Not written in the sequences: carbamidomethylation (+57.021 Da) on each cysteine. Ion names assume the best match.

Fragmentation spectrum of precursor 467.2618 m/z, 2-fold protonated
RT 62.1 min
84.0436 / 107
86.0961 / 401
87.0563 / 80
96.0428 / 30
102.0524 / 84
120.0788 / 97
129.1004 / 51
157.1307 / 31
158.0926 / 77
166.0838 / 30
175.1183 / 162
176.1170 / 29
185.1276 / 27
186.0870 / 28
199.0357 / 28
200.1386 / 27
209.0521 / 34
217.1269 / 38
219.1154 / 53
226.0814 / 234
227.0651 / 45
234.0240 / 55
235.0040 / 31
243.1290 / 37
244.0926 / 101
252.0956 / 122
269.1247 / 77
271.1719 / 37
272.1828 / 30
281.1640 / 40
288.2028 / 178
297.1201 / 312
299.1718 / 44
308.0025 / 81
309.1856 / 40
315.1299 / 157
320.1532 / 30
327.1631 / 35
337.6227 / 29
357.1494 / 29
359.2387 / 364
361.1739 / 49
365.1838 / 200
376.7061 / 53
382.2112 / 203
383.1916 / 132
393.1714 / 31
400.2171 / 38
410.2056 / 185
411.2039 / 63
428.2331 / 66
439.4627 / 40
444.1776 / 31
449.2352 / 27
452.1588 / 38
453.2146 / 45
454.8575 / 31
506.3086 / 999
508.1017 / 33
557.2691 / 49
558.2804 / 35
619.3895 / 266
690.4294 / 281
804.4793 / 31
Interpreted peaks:
  175.12 y(1)
  288.20 y(2)
  359.24 y(3)
  506.31 y(4)
  619.39 y(5)
  690.43 y(6)
  804.48 y(7)
  244.09 b(2)
  315.13 b(3)
  158.09 y(1)-NH3
  226.08 b(2)-H2O
  227.07 b(2)-NH3
  297.12 b(3)-H2O
  410.21 b(4)-H2O
  557.27 b(5)-H2O
  185.13 int(AL)
  186.09 int(NA)
  299.17 int(NAL)
  84.04 immonium E-H2O
  86.10 immonium L/I
  87.06 immonium N
  120.08 immonium F
ID: ENALFALR - very strong, 99%
Chemical formula: C42H68N12O12 | Error: +1.2 ppm | Explained intensity: 66% | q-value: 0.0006 | Protein: proline dehydrogenase (yusM, I3R1E5) | Position in protein: 267-274 | Order not fixed by the main ion series: none

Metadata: The biological source of the sample is Haloferax mediterranei ATCC 33500. Proteolysis was carried out with trypsin. Precursors were fragmented using CID.